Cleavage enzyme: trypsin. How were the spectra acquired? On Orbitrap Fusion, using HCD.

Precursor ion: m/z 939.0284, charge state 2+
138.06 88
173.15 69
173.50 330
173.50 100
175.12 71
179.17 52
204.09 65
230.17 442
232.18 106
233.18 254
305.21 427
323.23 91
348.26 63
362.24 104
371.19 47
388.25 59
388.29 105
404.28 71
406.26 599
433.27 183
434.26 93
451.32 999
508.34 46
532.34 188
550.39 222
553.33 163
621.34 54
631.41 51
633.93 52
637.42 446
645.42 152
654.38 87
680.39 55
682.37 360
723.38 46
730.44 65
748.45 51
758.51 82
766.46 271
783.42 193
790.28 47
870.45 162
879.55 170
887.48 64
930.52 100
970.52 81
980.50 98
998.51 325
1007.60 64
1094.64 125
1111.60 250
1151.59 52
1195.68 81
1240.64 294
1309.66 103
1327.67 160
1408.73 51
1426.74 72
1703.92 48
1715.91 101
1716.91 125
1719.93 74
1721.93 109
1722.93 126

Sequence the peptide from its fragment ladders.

For precursor m/z 939.0284 and charge 2+: neutral mass 1876.042 Da.

The y-ion series, read from the C-terminus, with a start of 19.018 (water plus a proton):
y1 451.32: +432.30 = K(+304.21)
y2 550.39: +99.07 = V
y3 637.42: +87.03 = S
y4 766.46: +129.04 = E
y5 879.55: +113.09 = L/I
y6 1007.60: +128.05 = Q
y7 1094.64: +87.04 = S
y8 1195.68: +101.04 = T
Last y -> MH+ (whole peptide): 681.37 = a gap of unknown composition

Reading from the N-terminal end, the b series starts at a proton (1.007):
b1 406.26: +405.25 = T with the terminal +304.21
b2 553.33: +147.07 = F
b3 682.37: +129.04 = E
b4 783.42: +101.05 = T
b5 870.45: +87.03 = S
b6 998.51: +128.06 = Q
b7 1111.60: +113.09 = L/I
b8 1240.64: +129.04 = E
b9 1327.67: +87.03 = S
b10 1426.74: +99.07 = V
How far from the last b ion to MH+ minus water? 432.30 = K(+304.21)

matched_peptide = (+304.21)-TFETSQLESVK(+304.21); calculated_mass = 1876.044 Da. Note that the steps do not separate L from I.

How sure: 99%
Ion assignments: 305.21 [cleaved tag], 371.19 [internal QLE], 406.26 [b_1], 451.32 [y_1], 550.39 [y_2], 553.33 [b_2], 637.42 [y_3], 654.38 [a_3], 682.37 [b_3], 748.45 [y_4-H2O], 766.46 [y_4], 783.42 [b_4], 870.45 [b_5], 879.55 [y_5], 930.52 [precursor-NH3^2+], 970.52 [a_6], 980.50 [b_6-H2O], 998.51 [b_6], 1007.60 [y_6], 1094.64 [y_7], 1111.60 [b_7], 1195.68 [y_8], 1240.64 [b_8], 1309.66 [b_9-H2O], 1327.67 [b_9], 1408.73 [b_10-H2O], 1426.74 [b_10]